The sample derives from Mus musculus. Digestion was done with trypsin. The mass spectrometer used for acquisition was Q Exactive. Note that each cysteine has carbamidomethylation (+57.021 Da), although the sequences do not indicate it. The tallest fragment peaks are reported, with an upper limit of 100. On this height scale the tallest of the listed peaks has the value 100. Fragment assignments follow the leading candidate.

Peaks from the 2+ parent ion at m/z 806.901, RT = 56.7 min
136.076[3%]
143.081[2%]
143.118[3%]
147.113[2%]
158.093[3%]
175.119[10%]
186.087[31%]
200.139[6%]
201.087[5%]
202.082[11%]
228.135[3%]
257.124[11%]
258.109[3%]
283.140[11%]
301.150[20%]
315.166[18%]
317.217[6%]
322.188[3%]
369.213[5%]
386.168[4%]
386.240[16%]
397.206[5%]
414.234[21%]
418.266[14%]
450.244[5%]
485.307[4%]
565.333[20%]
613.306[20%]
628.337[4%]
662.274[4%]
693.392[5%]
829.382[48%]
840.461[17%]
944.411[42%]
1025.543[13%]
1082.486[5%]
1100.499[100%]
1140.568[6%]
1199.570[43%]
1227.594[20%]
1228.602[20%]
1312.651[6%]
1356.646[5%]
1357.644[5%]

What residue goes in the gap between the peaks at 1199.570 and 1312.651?
gap=113.081; residue=leucine or isoleucine (L/I); residue mass=113.084

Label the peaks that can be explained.
175.119 (y1); 322.188 (y2); 450.244 (y3); 613.306 (y4); 829.382 (y6); 944.411 (y7); 1100.499 (y8); 1199.570 (y9); 1312.651 (y10); 301.150 (b3); 414.234 (b4); 158.093 (y1-17); 1082.486 (y8-18); 283.140 (b3-18); 397.206 (b4-17); 386.240 (a4); 200.139 (internal-NL-28); 202.082 (internal-SN); 228.135 (internal-NL); 315.166 (internal-SNL); 136.076 (immonium Y)

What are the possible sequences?
1. VSNLVK[Formyl]DSEYQFR, probability 90%

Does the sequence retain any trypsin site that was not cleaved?
No missed sites.

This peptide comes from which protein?
Titin (Ttn, A2ASS6), residues 29507 to 29519.

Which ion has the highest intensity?
m/z 1100.499 is identified as y8, representing the last 8 residues (KDSEYQFR), charge 1+.